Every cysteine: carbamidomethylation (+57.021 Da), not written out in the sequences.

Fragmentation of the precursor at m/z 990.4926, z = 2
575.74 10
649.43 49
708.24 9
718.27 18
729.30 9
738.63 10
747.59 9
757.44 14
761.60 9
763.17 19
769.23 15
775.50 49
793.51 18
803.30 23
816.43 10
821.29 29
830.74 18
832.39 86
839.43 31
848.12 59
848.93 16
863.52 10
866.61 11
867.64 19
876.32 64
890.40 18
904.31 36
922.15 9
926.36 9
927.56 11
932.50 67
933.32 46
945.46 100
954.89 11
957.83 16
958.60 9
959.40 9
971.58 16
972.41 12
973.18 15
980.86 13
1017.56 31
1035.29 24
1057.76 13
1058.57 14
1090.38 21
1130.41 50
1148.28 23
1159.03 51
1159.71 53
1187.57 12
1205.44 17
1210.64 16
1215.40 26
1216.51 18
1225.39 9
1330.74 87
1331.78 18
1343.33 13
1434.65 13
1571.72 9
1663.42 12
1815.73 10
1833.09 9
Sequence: AM(+15.99)SDSEAITIIGGGDSAAAVK
Confidence: very likely
Chemical formula: C81H138N22O33S; Organism: Acetobacterium wieringae; Observed mass: 1978.971 Da; Residues the ladder does not order: M2-A7, G14-D15, S16-K21
Annotated peaks:
b7	708.24
y8	718.27
y9-H2O	757.44
y9	775.50
b8-H2O	803.30
b8	821.29
y10	832.39
b9-H2O	904.31
b9	922.15
y11	945.46
y20++	954.89
b10-H2O	1017.56
b10	1035.29
y12	1058.57
b11-H2O	1130.41
y13	1159.71
b12-H2O	1187.57
b12	1205.44
b15	1434.65
b20-H2O	1815.73

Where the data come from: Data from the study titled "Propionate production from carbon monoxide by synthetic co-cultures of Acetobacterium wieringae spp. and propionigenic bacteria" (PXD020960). The study's record names Acetobacterium wieringae and Anaerotignum neopropionicum DSM 3847. Sample details: strain: Acetobacterium wieringae strain JM + Anaerotignum neopropionicum DSM 3847; material: cell pellet; treatment: carbon monoxide with 20 mM acetate; medium: basal medium with 1 mM formate, 0.1 g/L yeast extract, 20 mM acetate, CO/N2/CO2 (50:30:20) headspace; time: day 15; extract: SDS lysate, in-gel trypsin digest; fraction: gel slice 2. The sample was digested using trypsin. The instrument in this experiment was LTQ Orbitrap; ions were fragmented by CID. Fragment masses are of low resolution, good to about 0.5 m/z.